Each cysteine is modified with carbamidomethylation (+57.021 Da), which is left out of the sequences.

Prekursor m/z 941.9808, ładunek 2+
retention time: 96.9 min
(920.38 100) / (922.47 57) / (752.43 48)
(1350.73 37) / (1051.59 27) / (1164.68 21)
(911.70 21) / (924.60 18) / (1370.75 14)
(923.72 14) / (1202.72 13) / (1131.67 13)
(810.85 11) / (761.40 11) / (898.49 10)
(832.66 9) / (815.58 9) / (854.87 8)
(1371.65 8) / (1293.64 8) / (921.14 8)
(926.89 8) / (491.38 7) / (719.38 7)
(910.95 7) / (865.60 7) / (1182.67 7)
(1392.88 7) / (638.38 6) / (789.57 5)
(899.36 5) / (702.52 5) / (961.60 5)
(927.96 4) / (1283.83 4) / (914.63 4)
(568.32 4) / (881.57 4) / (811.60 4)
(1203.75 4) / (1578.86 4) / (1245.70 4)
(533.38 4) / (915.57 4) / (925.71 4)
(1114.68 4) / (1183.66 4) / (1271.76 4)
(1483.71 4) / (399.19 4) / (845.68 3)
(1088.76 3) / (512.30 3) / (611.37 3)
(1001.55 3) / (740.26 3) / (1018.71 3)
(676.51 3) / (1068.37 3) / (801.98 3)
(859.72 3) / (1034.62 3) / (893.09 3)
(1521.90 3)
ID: VYVK(+43.01)GELEGINFGESAK, fairly confident, 85% / other, doubtful, 15%
Modifications: carbamylation on K4
Chemical formula: C84H131N21O28
Source protein: 2,3,4,5-tetrahydropyridine-2,6-dicarboxylate N-acetyltransferase (dapH, O34981)
Position in protein: 24-40
Fragment ions: 491.38 y5, 638.38 y6 +F, 752.43 y7 +N, 865.60 y8 +I, 922.47 y9 +G, 1051.59 y10 +E, 1164.68 y11 +L, 1293.64 y12 +E, 1350.73 y13 +G, 1521.90 y14 +K(+43.01), 761.40 y14++, 810.85 y15++ +V, 533.38 b4, 719.38 b6 +GE, 832.66 b7 +L, 961.60 b8 +E, 1018.71 b9 +G, 1131.67 b10 +I, 1245.70 b11 +N, 1392.88 b12 +F, 1578.86 b14 +GE, 1034.62 y10-NH3, 702.52 b6-NH3, 815.58 b7-NH3, 1001.55 b9-NH3, 1114.68 b10-NH3

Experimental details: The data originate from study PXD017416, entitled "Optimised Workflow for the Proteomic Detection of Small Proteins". The specimen is from Bacillus subtilis subsp. subtilis str. 168. Experimental condition: strain: 168 trp+; material: cells; extract: Lys-C digest; method: LTQ Orbitrap Elite, CID. The peptide ions were fragmented by CID. Low-resolution MS/MS; allow 0.5 m/z on fragment masses.